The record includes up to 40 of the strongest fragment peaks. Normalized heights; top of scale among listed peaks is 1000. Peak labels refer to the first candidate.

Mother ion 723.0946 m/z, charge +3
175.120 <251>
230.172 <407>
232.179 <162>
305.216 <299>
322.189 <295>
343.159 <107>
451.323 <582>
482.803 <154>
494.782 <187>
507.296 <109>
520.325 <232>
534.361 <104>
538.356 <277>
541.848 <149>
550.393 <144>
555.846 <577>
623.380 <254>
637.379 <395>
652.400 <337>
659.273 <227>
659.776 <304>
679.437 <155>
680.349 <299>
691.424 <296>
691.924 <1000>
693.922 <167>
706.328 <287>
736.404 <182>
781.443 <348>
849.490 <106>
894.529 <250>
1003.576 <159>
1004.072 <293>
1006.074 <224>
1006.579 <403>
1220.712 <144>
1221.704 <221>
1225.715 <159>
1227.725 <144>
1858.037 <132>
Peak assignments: 451.32 [y1 +K[TMTpro]] | 538.36 [y2 +S] | 652.40 [y3 +N] | 781.44 [y4 +E] | 894.53 [y5 +L] | 520.33 [b5^2+] | 555.85 [b6^2+ +A] | 637.38 [b7^2+ +Y] | 693.92 [b8^2+ +L] | 305.22 [intact tag]
Possible identities:
1. [TMTpro]-K[TMTpro]GASSAYLENSK[TMTpro] - 0.99
Modified residues: a TMTpro tag on the N-terminus, a TMTpro tag on K1 and a TMTpro tag on K12
Monoisotopic mass: 2166.2466 Da
Precursor mass error: +7.1 ppm
Bonds covered: 7 of 11
Protein: Ubiquitin-protein ligase E3A (Ube3a, O08759)
Taxon: Mus musculus
Measured neutral mass: 2166.262 Da

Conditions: In terms of species, the sample is from Mus musculus. Hippocampal tissue fractions run on short gels, in-gel trypsin digestion, TMT18-plex labelling, pooled, basic pH RP fractionation, nano C18 90 min gradient LC-MS/MS on Orbitrap Exploris 480, data-dependent HCD. Sample details: run type: fraction series; material: hippocampus; fraction: 7. Enzyme used for proteolysis: trypsin. Instrument = Orbitrap Exploris 480; fragmentation = HCD.